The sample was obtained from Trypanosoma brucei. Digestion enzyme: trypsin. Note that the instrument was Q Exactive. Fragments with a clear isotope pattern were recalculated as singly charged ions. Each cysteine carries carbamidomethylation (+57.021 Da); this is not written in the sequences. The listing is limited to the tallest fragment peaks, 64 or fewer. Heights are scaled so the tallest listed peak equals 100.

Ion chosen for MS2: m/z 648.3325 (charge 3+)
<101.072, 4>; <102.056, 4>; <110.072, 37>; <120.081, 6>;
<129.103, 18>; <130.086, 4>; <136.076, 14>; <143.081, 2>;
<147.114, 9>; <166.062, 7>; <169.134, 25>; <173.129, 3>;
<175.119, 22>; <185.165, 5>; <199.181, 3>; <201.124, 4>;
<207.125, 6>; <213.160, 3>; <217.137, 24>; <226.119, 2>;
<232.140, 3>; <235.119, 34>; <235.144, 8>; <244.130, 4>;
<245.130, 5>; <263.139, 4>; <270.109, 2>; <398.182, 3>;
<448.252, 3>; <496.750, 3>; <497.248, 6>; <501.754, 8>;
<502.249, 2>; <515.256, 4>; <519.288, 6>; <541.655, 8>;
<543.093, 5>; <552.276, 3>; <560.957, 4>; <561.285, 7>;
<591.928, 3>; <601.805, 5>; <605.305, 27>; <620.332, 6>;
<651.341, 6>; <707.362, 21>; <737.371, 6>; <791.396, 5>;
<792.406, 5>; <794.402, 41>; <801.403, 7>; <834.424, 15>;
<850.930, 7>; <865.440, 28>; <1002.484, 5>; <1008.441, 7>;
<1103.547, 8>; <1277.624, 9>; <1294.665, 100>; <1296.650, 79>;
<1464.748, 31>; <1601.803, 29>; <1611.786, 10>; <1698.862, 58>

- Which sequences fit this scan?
  LMPHYVVTHASSTATATR - 99%

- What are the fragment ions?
  1698.862 = y16+; 794.402 = y8+; 110.072 = imm H; 235.119 = internal-PH; 1464.748 = y14+; 1601.803 = y15+; 865.440 = y9+; 217.137 = a2+; 175.119 = y1+; 707.362 = y7+; 834.424 = b16++; 136.076 = imm Y; 1103.547 = y11+; 501.754 = y10++; 235.144 = internal-YV-CO; 801.403 = y15++; 651.341 = y13++; 620.332 = y6+; 519.288 = y5+; 207.125 = internal-PH-CO; 497.248 = internal-PHYV; 601.805 = y12++; 792.406 = y15-H2O++; 1002.484 = y10+; 245.130 = b2+; 263.139 = internal-YV; 201.124 = internal-VT; 244.130 = internal-ATA; 398.182 = internal-PHY; 448.252 = y4+; 173.129 = internal-VT-CO; 552.276 = y11++; 226.119 = internal-ATA-H2O

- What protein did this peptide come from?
  Bilobe protein, conserved (Tb10.70.4540, Q38BU4), residues 1092 to 1109.

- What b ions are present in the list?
  b2 and b16.

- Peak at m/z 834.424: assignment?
  What appears at m/z 834.424 is b16++, namely the first 16 residues (LMPHYVVTHASSTATA), charge 2+.